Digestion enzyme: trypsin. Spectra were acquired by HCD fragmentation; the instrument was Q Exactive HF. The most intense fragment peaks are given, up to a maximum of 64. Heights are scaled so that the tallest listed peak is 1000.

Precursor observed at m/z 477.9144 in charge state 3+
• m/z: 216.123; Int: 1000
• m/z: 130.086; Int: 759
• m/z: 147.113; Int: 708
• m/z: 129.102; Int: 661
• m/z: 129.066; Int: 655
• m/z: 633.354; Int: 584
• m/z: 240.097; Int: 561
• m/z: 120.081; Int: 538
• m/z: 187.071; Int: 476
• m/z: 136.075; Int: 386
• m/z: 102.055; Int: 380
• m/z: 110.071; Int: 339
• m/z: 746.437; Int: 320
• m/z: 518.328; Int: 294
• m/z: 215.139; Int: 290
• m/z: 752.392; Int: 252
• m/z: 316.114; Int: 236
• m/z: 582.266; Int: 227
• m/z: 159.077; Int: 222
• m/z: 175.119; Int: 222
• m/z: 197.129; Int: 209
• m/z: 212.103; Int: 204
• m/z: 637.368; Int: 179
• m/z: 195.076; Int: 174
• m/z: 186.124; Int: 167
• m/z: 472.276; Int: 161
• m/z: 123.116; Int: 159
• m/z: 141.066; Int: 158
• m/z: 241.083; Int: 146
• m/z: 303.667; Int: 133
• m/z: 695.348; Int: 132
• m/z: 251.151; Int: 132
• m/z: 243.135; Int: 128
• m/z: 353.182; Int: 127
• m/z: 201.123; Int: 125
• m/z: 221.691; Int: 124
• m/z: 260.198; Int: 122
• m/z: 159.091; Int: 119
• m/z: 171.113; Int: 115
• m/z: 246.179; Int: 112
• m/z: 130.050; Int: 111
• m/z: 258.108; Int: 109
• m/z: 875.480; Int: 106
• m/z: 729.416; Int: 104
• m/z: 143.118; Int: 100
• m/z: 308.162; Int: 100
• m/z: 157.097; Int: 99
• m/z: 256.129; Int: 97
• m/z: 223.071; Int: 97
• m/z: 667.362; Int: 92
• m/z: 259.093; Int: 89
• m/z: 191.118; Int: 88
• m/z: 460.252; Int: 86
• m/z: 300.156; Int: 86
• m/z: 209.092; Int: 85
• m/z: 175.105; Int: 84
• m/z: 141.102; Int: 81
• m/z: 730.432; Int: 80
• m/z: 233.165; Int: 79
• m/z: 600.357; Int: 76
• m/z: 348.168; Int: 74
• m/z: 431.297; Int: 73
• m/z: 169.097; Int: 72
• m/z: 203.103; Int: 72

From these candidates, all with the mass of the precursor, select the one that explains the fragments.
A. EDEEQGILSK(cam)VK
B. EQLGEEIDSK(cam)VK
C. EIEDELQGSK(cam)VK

Choose B, EQLGEEIDSK(cam)VK.

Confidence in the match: 90%
Fragment matches: y1 (147.113), y2 (246.179), y3 (431.297), y4 (518.328), y5 (633.354), y6 (746.437), y7 (875.480), b2 (258.108), y1-18 (129.102), y1-17 (130.086), y4-17(2+) (251.151), y6-17 (729.416), b2-18 (240.097), b2-17 (241.083), b3-18 (353.182), a1 (102.055), internal LGE (300.156), internal GEE (316.114)